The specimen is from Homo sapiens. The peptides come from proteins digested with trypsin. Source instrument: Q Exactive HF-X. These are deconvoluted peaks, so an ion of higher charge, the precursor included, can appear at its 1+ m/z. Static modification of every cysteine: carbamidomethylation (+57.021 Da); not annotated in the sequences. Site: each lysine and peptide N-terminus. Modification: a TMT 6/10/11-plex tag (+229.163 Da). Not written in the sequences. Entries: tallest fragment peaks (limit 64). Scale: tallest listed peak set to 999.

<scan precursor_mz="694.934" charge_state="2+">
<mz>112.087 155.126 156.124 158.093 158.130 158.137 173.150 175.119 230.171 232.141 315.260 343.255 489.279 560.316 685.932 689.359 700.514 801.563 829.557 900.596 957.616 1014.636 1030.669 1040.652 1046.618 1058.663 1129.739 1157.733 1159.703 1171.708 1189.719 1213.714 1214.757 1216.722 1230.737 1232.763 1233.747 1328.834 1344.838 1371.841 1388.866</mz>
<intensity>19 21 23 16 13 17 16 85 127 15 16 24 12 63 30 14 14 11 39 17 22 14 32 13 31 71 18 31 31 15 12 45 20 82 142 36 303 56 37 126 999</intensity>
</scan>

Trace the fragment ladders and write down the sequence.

Given a precursor m/z of 694.934 and a charge of 2+, the neutral mass equals 1387.853 Da.

From a start of water plus a proton (19.018), the y ions read from the C-terminal end:
y1 175.119: +156.101 = R
y2 232.141: +57.022 = G
y ion 489.279: +257.138 = a mass that would fit R + T
y ion 560.316: +71.037 = A
y ion 689.359: +129.043 = E
y ion 1046.618: +357.259 = K(+229.16)
What remains between the final y ion and the whole peptide (MH+)? 342.24 = L/I with the terminal +229.16

For the b series, read from the N-terminus and start from a proton (1.007):
b1 343.255: +342.248 = L/I with the terminal +229.16
b2 700.514: +357.259 = K(+229.16)
b3 829.557: +129.043 = E
b4 900.596: +71.039 = A
b5 957.616: +57.020 = G
b6 1058.663: +101.047 = T
b7 1157.733: +99.070 = V
b8 1214.757: +57.024 = G
Going from the last b ion to the whole peptide (MH+ minus water): 156.09 = R

LKEAGTVGR, calculated mass 1387.855 Da, is the peptide that was matched. Caveat: nothing in these steps tells L from I.

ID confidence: 0.99
Peak assignments:
m/z 175.119: y1 +R
m/z 232.141: y2 +G
m/z 489.279: y5 +GTV
m/z 560.316: y6 +A
m/z 689.359: y7 +E
m/z 1046.618: y8 +K
m/z 343.255: b1 +L
m/z 700.514: b2 +K
m/z 829.557: b3 +E
m/z 900.596: b4 +A
m/z 957.616: b5 +G
m/z 1058.663: b6 +T
m/z 1157.733: b7 +V
m/z 1214.757: b8 +G
m/z 158.093: y1-NH3
m/z 1040.652: b6-H2O
m/z 315.260: a1
m/z 801.563: a3
m/z 1030.669: a6
m/z 1129.739: a7
m/z 685.932: precursor-H2O(2+)
m/z 1388.866: precursor
m/z 112.087: R-NH3 immonium
m/z 230.171: whole tag